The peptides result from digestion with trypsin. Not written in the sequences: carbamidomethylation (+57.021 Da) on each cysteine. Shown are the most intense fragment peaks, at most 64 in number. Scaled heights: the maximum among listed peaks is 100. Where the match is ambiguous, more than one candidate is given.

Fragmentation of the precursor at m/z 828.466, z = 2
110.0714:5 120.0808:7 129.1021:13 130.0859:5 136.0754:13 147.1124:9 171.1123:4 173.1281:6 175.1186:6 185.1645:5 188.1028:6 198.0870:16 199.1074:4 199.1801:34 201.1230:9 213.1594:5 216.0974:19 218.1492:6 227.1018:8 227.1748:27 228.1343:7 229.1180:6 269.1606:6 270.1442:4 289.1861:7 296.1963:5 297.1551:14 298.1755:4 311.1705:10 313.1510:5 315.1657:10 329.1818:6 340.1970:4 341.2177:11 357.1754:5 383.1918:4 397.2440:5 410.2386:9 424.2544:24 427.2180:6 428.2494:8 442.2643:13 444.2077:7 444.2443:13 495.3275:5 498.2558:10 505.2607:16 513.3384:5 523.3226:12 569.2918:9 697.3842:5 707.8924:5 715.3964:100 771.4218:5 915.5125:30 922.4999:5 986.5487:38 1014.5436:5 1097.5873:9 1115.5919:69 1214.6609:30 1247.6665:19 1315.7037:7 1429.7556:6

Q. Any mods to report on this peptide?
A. No, nothing to report.

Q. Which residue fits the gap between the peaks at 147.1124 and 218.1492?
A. They sit 71.0368 apart, and that matches alanine (A) (residue mass 71.0371).

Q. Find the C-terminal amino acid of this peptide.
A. Lysine, K.

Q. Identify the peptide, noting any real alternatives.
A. LINTVEASIPLSEAAK
Confidence: 0.99

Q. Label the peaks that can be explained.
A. 147.1124 = y1, 218.1492 = y2, 289.1861 = y3, 505.2607 = y5, 715.3964 = y7, 915.5125 = y9, 986.5487 = y10, 1115.5919 = y11, 1214.6609 = y12, 1315.7037 = y13, 1429.7556 = y14, 227.1748 = b2, 341.2177 = b3, 442.2643 = b4, 129.1021 = y1-18, 130.0859 = y1-17, 201.1230 = y2-17, 697.3842 = y7-18, 1097.5873 = y11-18, 424.2544 = b4-18, 523.3226 = b5-18, 199.1801 = a2, 188.1028 = internal NT-28, 198.0870 = internal NT-18, 216.0974 = internal NT, 228.1343 = internal IN, 229.1180 = internal VE, 297.1551 = internal NTV-18, 298.1755 = internal SIP, 311.1705 = internal INT-18, 315.1657 = internal NTV, 329.1818 = internal INT, 427.2180 = internal PLSE, 428.2494 = internal INTV, 444.2077 = internal NTVE, 498.2558 = internal PLSEA, 569.2918 = internal PLSEAA